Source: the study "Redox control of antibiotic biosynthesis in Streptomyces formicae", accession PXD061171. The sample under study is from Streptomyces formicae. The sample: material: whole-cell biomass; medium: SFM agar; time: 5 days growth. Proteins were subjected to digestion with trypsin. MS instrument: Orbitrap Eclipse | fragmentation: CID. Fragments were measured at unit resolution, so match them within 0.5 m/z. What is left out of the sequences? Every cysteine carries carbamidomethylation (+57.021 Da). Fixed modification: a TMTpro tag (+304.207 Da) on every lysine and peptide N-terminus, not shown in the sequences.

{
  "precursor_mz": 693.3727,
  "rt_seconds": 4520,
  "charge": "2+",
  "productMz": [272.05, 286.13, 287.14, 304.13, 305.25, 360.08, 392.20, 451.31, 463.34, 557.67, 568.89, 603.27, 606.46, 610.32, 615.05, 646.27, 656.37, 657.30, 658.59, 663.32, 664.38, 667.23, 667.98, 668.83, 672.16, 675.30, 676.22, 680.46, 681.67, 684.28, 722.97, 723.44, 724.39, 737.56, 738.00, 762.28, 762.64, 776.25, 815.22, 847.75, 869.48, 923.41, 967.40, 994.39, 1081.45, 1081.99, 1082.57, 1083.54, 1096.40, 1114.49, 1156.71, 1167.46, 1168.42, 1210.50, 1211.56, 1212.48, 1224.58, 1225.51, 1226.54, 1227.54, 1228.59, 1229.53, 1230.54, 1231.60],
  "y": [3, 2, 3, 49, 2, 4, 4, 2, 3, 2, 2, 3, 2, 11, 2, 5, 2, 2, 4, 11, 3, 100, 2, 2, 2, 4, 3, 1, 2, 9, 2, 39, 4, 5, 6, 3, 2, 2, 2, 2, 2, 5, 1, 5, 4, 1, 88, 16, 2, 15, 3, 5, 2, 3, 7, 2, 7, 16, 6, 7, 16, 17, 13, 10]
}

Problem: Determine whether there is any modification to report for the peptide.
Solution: The answer is no.

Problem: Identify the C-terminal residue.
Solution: Arginine, written R.

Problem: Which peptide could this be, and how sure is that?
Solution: SAFIPFDER
Match probability: 99%

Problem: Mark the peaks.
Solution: 1082.57 b7, 304.13 y2, 723.44 b4, 1083.54 b7 M+1, 663.32 y5, 610.32 b3, 684.28 p-H2O²⁺, 1211.56 b8, 646.27 y5-NH3, 923.41 y7, 994.39 y8, 724.39 b4 M+1, 392.20 b1, 287.14 y2-NH3, 463.34 b2, 664.38 y5 M+1, 286.13 y2-H2O, 1212.48 b8 M+1

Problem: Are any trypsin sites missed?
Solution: No missed sites.